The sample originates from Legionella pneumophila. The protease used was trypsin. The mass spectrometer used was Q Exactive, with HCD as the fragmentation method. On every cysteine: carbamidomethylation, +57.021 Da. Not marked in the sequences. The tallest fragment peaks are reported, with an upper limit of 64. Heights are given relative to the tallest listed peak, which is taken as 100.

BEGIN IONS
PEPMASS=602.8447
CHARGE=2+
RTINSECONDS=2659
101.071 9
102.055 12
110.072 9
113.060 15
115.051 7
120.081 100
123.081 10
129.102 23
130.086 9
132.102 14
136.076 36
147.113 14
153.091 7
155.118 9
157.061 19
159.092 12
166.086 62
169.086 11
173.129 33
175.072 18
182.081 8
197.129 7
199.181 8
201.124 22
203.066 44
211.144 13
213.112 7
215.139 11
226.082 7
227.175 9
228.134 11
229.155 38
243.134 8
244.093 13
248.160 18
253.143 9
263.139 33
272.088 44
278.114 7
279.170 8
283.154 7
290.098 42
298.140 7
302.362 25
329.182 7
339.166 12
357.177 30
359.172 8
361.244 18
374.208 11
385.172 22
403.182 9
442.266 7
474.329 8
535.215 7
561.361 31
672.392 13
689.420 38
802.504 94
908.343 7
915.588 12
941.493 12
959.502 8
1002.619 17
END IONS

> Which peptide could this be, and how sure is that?
  SDSILQSLLTK - 0.99

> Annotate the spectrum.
[(101.071, "Imm-Q"), (129.102, "y1-H2O"), (130.086, "y1-NH3"), (147.113, "y1"), (175.072, "a2"), (203.066, "b2"), (248.160, "y2"), (272.088, "b3-H2O"), (290.098, "b3"), (329.182, "int(LQS)"), (361.244, "y3"), (385.172, "b4-H2O"), (403.182, "b4"), (442.266, "int(SILQ)"), (474.329, "y4"), (561.361, "y5"), (672.392, "y6-NH3"), (689.420, "y6"), (802.504, "y7"), (915.588, "y8"), (1002.619, "y9")]